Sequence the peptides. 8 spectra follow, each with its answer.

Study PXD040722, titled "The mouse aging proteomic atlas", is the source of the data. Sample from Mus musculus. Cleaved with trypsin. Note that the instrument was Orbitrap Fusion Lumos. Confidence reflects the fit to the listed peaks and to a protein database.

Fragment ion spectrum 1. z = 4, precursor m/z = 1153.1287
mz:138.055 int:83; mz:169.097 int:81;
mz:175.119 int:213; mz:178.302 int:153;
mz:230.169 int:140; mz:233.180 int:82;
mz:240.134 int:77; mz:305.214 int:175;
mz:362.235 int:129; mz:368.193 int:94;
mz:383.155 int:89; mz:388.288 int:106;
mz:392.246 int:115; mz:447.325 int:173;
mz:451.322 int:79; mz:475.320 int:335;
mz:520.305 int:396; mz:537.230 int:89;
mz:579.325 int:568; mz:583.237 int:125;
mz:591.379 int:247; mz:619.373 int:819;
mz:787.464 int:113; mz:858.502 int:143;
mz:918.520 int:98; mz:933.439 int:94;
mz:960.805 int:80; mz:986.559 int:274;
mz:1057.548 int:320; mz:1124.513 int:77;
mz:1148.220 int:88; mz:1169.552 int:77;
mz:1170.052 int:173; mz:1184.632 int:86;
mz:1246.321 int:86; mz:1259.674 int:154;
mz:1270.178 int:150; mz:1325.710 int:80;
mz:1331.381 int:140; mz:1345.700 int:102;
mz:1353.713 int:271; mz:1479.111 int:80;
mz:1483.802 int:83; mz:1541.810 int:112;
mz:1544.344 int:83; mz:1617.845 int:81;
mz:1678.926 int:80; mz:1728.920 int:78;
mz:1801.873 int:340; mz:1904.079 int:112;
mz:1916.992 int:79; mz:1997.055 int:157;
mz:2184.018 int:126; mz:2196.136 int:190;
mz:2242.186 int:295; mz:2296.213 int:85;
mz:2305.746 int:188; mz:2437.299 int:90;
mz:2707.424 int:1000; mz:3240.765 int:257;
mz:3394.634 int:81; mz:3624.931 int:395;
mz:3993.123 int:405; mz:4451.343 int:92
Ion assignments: 175.119 = y1+, 579.325 = y5+, 1259.674 = y12+, 2196.136 = y21+, 2437.299 = y24+, 1353.713 = y27++, 392.246 = b1+, 520.305 = b2+, 619.373 = b3+, 787.464 = b5+, 858.502 = b6+, 986.559 = b7+, 1904.079 = b13+, 591.379 = a3+, 240.134 = PAA internal, 368.193 = PAAQ internal, 918.520 = PATDTK[+304.2071] internal, 305.214 = tag ion
Best match: [+304.2071]-SQVPAAQPATDTK[+304.2071]PATAAVPSSPSVRPEAALVNPDSFGIR
Confidence in the match: fairly high, 90%
Observed mass: 4608.486 Da

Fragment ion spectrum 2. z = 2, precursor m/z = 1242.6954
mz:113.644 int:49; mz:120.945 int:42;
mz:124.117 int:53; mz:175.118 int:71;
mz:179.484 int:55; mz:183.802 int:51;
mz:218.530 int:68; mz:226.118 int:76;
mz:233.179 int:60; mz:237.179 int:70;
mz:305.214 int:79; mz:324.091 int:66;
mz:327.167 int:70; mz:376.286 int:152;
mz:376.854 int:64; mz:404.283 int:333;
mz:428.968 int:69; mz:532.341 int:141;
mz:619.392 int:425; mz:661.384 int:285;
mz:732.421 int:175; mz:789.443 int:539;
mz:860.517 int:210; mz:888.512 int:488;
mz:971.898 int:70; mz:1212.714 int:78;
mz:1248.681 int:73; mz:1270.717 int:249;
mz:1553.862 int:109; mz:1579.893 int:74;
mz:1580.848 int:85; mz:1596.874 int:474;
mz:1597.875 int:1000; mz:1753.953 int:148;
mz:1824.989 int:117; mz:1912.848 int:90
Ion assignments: 175.118 = y1+, 619.392 = y5+, 1270.717 = y11+, 1596.874 = y14+, 404.283 = b1+, 532.341 = b2+, 661.384 = b3+, 732.421 = b4+, 789.443 = b5+, 888.512 = b6+, 376.286 = a1+, 860.517 = a6+, 226.118 = PQ internal, 327.167 = PQT internal, 305.214 = tag ion
Best match: [+304.2071]-VQEAGVPQTPQPLTDAFLLR
Confidence in the match: fairly high, 90%
Observed mass: 2483.376 Da

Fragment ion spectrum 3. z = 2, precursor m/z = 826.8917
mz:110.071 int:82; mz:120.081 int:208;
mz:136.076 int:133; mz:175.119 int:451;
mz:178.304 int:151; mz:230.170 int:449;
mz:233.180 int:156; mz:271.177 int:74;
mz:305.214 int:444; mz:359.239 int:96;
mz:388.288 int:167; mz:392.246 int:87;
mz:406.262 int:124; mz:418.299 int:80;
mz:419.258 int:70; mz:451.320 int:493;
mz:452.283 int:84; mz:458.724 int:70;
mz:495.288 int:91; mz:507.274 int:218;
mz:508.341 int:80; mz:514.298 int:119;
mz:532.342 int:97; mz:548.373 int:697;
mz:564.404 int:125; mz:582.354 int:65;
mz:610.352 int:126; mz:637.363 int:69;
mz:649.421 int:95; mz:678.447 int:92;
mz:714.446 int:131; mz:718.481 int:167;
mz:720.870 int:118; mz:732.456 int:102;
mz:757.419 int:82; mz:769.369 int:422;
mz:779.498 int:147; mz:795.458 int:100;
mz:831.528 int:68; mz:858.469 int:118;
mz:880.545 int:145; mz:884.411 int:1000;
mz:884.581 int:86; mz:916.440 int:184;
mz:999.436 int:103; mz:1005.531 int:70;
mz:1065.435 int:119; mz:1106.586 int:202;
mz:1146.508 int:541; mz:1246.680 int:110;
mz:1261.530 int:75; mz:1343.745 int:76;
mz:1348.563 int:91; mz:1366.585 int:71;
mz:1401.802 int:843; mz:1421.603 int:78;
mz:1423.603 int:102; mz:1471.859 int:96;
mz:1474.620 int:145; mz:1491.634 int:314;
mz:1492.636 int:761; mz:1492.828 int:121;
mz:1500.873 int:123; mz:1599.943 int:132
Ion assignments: 175.119 = y1+, 359.239 = y3+, 884.411 = y7+, 999.436 = y8+, 1146.508 = y9+, 1261.530 = y10+, 392.246 = b1+, 507.274 = b2+, 769.369 = b4+, 916.440 = b5+, 1065.435 = b6+, 271.177 = y2-NH3+, 1348.563 = b9-NH3+, 120.081 = immonium F, 305.214 = tag ion
Best match: [+304.2071]-SDFDFC[+45.9877]QTAIR
Confidence in the match: fairly high, 90%
Observed mass: 1651.769 Da

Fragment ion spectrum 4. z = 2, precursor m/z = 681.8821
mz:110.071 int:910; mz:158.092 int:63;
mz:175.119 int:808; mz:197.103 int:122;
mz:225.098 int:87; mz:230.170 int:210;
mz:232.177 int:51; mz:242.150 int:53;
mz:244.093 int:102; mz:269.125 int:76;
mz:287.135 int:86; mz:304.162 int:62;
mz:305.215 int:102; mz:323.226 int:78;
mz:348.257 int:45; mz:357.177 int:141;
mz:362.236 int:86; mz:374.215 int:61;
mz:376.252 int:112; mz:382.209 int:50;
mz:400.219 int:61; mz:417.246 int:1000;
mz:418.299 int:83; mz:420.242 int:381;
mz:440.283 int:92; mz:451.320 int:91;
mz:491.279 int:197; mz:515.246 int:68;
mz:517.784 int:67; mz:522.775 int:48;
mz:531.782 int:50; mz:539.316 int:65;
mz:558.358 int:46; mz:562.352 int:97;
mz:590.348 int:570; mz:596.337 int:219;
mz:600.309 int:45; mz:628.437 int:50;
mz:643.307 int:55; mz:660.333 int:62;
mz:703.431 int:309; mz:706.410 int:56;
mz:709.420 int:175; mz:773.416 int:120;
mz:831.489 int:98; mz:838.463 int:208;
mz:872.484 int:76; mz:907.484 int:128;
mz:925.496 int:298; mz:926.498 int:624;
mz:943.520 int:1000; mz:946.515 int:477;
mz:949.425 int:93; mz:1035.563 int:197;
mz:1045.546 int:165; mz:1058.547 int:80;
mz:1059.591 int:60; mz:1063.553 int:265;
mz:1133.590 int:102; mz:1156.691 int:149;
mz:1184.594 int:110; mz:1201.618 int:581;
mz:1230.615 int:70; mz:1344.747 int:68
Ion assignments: 175.119 = y1+, 304.162 = y2+, 417.246 = y3+, 660.333 = y5+, 773.416 = y6+, 872.484 = y7+, 943.520 = y8+, 420.242 = b1+, 491.279 = b2+, 590.348 = b3+, 703.431 = b4+, 831.489 = b5+, 946.515 = b6+, 158.092 = y1-NH3+, 287.135 = y2-NH3+, 400.219 = y3-NH3+, 515.246 = y4-NH3+, 643.307 = y5-NH3+, 926.498 = y8-NH3+, 562.352 = a3+, 242.150 = IQ internal, 244.093 = QD internal, 357.177 = IQD internal, 305.215 = tag ion
Best match: [+304.2071]-DAVIQDLER
Confidence in the match: high, 99%
Observed mass: 1361.750 Da

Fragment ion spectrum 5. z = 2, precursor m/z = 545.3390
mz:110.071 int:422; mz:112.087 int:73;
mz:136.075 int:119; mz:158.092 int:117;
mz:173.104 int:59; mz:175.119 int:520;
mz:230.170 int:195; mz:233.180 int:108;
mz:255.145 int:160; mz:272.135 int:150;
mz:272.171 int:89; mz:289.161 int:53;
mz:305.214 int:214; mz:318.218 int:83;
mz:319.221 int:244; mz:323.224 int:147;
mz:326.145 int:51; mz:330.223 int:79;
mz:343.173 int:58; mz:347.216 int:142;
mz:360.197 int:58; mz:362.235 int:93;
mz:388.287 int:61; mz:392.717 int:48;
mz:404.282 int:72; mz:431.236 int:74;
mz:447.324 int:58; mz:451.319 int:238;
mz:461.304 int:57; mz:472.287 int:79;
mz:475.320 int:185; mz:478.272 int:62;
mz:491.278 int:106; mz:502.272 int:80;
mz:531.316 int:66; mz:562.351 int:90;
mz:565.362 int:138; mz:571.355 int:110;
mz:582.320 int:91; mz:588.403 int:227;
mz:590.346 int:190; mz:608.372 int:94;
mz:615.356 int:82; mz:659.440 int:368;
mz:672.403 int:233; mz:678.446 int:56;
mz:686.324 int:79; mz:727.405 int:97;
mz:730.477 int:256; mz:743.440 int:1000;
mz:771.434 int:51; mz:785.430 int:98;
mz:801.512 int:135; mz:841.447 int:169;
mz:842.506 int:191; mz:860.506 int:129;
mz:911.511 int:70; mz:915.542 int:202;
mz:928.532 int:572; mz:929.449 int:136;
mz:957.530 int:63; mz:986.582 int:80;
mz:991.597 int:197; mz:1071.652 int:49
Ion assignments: 175.119 = y1+, 289.161 = y2+, 360.197 = y3+, 431.236 = y4+, 502.272 = y5+, 615.356 = y6+, 362.235 = b1+, 475.320 = b2+, 588.403 = b3+, 659.440 = b4+, 730.477 = b5+, 801.512 = b6+, 158.092 = y1-NH3+, 272.135 = y2-NH3+, 343.173 = y3-NH3+, 447.324 = a2+, 112.087 = immonium R-NH3, 305.214 = tag ion
Best match: [+304.2071]-GILAAANR
Confidence in the match: high, 99%
Observed mass: 1088.663 Da

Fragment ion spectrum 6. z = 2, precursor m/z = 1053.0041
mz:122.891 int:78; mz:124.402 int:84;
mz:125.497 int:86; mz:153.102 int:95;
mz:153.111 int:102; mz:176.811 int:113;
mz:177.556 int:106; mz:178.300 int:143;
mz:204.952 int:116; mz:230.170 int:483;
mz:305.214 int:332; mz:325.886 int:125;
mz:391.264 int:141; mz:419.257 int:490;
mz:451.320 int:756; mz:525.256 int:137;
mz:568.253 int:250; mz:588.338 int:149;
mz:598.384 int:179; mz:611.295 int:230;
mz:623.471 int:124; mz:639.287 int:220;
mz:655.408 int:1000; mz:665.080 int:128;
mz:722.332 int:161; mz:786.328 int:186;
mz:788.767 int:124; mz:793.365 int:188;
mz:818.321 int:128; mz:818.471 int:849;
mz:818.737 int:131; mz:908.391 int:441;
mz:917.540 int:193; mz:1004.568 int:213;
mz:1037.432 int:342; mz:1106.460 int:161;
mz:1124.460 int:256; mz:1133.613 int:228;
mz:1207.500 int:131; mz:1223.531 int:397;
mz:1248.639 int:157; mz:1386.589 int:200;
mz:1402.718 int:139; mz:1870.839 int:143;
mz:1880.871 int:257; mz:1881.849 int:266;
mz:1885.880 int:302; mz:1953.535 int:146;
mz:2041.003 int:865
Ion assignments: 451.320 = y1+, 598.384 = y2+, 655.408 = y3+, 818.471 = y4+, 917.540 = y5+, 1004.568 = y6+, 1133.613 = y7+, 1248.639 = y8+, 419.257 = b1+, 568.253 = b2+, 639.287 = b3+, 786.328 = b4+, 1402.718 = y10-CH4SO+, 793.365 = b5-CH4SO+, 908.391 = b6-CH4SO+, 1037.432 = b7-CH4SO+, 1124.460 = b8-CH4SO+, 1223.531 = b9-CH4SO+, 1386.589 = b10-CH4SO+, 391.264 = a1+, 611.295 = a3+, 305.214 = tag ion
Best match: [+304.2071]-NC[+45.9877]AM[+15.9949]ADESVYGFK[+304.2071]
Confidence in the match: fairly high, 90%
Observed mass: 2103.994 Da

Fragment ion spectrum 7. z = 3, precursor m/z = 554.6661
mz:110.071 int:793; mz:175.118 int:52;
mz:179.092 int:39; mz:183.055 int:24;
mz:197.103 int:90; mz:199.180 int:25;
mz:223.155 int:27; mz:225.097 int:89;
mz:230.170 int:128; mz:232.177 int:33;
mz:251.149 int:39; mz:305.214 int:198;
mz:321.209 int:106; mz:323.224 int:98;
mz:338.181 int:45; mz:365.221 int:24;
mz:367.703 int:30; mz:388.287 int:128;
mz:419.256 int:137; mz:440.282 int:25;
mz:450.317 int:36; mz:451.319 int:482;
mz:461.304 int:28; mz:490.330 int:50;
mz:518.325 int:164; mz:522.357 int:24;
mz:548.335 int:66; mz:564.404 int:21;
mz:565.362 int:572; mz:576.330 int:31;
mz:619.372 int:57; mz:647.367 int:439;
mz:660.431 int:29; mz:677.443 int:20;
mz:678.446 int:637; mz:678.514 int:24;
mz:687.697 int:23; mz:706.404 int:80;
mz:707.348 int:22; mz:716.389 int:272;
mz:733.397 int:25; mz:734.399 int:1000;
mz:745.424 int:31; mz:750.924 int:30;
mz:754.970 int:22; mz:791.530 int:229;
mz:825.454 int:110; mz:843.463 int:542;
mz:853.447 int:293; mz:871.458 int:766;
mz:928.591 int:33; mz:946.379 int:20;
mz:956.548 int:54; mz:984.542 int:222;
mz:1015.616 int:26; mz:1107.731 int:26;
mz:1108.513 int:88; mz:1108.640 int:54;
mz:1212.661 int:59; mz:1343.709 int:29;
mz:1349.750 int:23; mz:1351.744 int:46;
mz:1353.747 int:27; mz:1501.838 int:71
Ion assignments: 451.319 = y1+, 565.362 = y2+, 678.446 = y3+, 791.530 = y4+, 928.591 = y5+, 1015.616 = y6+, 419.256 = b1+, 518.325 = b2+, 647.367 = b3+, 734.399 = b4+, 871.458 = b5+, 984.542 = b6+, 548.335 = y2-NH3+, 660.431 = y3-H2O+, 716.389 = b4-H2O+, 853.447 = b5-H2O+, 490.330 = a2+, 619.372 = a3+, 706.404 = a4+, 843.463 = a5+, 956.548 = a6+, 197.103 = SH-CO internal, 223.155 = HL-CO internal, 225.097 = SH internal, 251.149 = HL internal, 338.181 = SHL internal, 110.071 = immonium H, 305.214 = tag ion
Best match: [+304.2071]-NVESHLLNK[+304.2071]
Confidence in the match: high, 99%
Observed mass: 1660.976 Da

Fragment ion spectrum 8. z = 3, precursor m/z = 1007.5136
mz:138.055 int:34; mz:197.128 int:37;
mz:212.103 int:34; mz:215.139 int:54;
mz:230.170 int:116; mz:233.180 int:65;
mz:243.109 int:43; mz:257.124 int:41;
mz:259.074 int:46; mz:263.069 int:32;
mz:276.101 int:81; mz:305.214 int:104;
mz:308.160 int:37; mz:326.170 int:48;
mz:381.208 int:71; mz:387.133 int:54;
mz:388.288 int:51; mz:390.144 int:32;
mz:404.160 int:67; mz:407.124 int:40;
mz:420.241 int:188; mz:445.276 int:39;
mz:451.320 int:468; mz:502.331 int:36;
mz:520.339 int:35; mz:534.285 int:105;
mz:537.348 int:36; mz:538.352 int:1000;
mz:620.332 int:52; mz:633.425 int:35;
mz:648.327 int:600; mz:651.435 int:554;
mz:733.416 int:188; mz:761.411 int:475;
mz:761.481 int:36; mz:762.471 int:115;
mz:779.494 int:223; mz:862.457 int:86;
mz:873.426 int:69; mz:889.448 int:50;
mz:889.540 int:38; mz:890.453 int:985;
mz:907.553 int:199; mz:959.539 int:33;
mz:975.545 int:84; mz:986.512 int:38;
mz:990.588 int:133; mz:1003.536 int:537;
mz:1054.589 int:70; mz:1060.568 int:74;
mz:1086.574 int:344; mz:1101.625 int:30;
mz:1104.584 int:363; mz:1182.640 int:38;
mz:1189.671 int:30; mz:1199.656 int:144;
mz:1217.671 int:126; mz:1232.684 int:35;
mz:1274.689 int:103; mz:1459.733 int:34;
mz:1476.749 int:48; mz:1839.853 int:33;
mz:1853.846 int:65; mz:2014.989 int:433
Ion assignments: 451.320 = y1+, 538.352 = y2+, 651.435 = y3+, 779.494 = y4+, 907.553 = y5+, 1054.589 = y6+, 1182.640 = y7+, 420.241 = b1+, 534.285 = b2+, 648.327 = b3+, 761.411 = b4+, 890.453 = b5+, 1003.536 = b6+, 1104.584 = b7+, 1217.671 = b8+, 1274.689 = b9+, 1476.749 = b11+, 520.339 = y2-H2O+, 633.425 = y3-H2O+, 761.481 = y4-H2O+, 762.471 = y4-NH3+, 889.540 = y5-H2O+, 445.276 = y5-H2O++, 990.588 = y6-CH4SO+, 1232.684 = y8-CH4SO+, 873.426 = b5-NH3+, 986.512 = b6-NH3+, 1086.574 = b7-H2O+, 1199.656 = b8-H2O+, 1459.733 = b11-NH3+, 620.332 = a3+, 733.416 = a4+, 862.457 = a5+, 975.545 = a6+, 1189.671 = a8+, 197.128 = IT-H2O internal, 215.139 = IT internal, 243.109 = NQ internal, 257.124 = QQ internal, 263.069 = DM[+15.9949] internal, 276.101 = QM[+15.9949] internal, 390.144 = NQM[+15.9949] internal, 404.160 = QM[+15.9949]Q internal, 407.124 = GSDM[+15.9949] internal, 305.214 = tag ion
Best match: [+304.2071]-DNNIEITLGSDM[+15.9949]TNQM[+15.9949]QQLSK[+304.2071]
Confidence in the match: high, 99%
Observed mass: 3019.519 Da